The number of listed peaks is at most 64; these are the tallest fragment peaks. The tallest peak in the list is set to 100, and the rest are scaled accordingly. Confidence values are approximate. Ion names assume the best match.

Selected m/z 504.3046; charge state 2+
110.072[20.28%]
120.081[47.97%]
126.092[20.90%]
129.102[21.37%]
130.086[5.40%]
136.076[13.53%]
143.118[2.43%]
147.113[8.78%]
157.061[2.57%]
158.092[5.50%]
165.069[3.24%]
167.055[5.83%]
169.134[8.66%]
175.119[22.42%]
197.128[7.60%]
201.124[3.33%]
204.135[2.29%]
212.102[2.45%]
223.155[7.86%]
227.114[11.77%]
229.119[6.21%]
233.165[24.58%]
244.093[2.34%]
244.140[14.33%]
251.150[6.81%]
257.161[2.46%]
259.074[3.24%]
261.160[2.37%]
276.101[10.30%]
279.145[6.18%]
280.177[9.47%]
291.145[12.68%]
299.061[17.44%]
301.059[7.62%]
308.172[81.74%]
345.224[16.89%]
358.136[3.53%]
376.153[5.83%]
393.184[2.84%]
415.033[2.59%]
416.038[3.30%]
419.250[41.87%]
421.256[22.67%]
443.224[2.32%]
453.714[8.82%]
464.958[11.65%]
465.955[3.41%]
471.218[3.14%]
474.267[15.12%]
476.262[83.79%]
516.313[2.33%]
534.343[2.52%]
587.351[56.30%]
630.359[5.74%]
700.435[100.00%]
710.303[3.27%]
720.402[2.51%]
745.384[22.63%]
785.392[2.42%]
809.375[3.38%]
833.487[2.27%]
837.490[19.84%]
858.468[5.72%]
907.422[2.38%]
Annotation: 175.119 = y1, 345.224 = y3, 474.267 = y4, 587.351 = y5, 700.435 = y6, 837.490 = y7, 419.250 = y7(2+), 308.172 = b2, 421.256 = b3, 534.343 = b4, 720.402 = b6, 833.487 = b7, 158.092 = y1-NH3, 291.145 = b2-NH3, 143.118 = a1, 280.177 = a2, 223.155 = int. HI-CO, 251.150 = int. HI, 110.072 = immonium H
Peptide: (ac)-KHIIEGLR
Probability correct: 95%
Close rivals: n/a
PTMs: acetylation on the N-terminus
Elemental formula: C45H78N14O12
Calculated mass: 1006.5924 Da
Intensity explained: 50%
Bond coverage: 7 of 7
Protein: Voltage-gated potassium channel subunit beta-3 (KCNAB3, O43448)
Position in protein: 175-182
Taxon: Homo sapiens
Neutral mass: 1006.595 Da
Stretches of unproven order: none

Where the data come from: Sampled organism(s): Homo sapiens. The digest was prepared with trypsin. Method used for fragmentation: HCD.